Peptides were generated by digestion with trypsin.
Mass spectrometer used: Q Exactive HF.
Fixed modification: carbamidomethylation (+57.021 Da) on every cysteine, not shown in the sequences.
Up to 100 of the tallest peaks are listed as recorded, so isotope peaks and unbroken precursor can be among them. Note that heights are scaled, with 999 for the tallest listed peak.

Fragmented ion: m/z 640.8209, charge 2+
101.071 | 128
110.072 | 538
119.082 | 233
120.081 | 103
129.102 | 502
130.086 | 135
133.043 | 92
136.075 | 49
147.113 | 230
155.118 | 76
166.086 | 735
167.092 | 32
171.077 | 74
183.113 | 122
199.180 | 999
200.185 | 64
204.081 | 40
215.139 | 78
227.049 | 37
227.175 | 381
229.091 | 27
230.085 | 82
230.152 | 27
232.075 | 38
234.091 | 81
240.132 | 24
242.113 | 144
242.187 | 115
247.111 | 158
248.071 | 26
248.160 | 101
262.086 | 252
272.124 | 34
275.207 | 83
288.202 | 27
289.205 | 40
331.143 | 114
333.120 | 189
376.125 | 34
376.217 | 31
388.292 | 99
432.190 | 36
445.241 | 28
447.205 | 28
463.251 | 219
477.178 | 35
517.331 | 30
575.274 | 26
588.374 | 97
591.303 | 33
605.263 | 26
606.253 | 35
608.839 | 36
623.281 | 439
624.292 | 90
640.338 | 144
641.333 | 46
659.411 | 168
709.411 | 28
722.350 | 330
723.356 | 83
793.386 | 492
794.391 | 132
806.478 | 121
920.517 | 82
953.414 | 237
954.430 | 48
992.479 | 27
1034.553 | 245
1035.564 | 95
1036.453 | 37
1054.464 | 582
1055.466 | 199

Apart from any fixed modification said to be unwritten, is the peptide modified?
No, none.

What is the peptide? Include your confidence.
LITCAVCSQTK
Confidence: 0.99
Alternative assignments: n/a

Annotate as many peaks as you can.
- 101.071: imm(Q)
- 129.102: y1-H2O
- 130.086: y1-NH3
- 133.043: imm(C(cam))
- 147.113: y1
- 199.180: a2
- 200.185: a2+i
- 204.081: int. CA-CO
- 215.139: int. IT
- 227.175: b2
- 230.152: y2-H2O
- 232.075: int. CA
- 234.091: int. TC-CO
- 248.071: int. CS
- 248.160: y2
- 262.086: int. TC
- 331.143: int. CAV
- 333.120: int. TCA
- 376.217: y3
- 432.190: int. TCAV
- 445.241: y4-H2O
- 463.251: y4
- 477.178: int. CSQT
- 575.274: y10-H2O^2
- 606.253: y5-NH3
- 623.281: y5
- 722.350: y6
- 723.356: y6+i
- 793.386: y7
- 794.391: y7+i
- 953.414: y8
- 1036.453: y9-H2O
- 1054.464: y9
- 1055.466: y9+i

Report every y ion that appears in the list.
y1, y2, y3, y4, y5, y6, y7, y8 and y9.

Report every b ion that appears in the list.
b2.

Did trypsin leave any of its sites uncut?
None were missed.